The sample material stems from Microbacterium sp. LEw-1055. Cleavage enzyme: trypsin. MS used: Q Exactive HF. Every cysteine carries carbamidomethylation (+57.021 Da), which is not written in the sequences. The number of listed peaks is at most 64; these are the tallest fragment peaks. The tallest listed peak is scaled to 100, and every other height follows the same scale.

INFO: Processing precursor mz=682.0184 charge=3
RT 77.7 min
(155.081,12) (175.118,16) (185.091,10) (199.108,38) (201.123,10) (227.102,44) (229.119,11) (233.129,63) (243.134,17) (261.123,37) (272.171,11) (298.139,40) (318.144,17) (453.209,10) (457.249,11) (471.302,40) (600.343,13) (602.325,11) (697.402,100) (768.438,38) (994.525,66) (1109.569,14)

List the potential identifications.
YGPYLEVIDPEAPEAKPR (near certain, 99%)

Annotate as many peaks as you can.
697.40 (y6), 994.53 (y9), 233.13 (PY-CO internal), 227.10 (PE internal), 298.14 (PEA internal), 471.30 (y4), 768.44 (y7), 199.11 (PE-CO internal), 261.12 (PY internal), 318.14 (b3), 243.13 (LE internal), 175.12 (y1), 1109.57 (y10), 600.34 (y5), 155.08 (GP internal), 272.17 (y2), 229.12 (EV internal), 201.12 (EV-CO internal)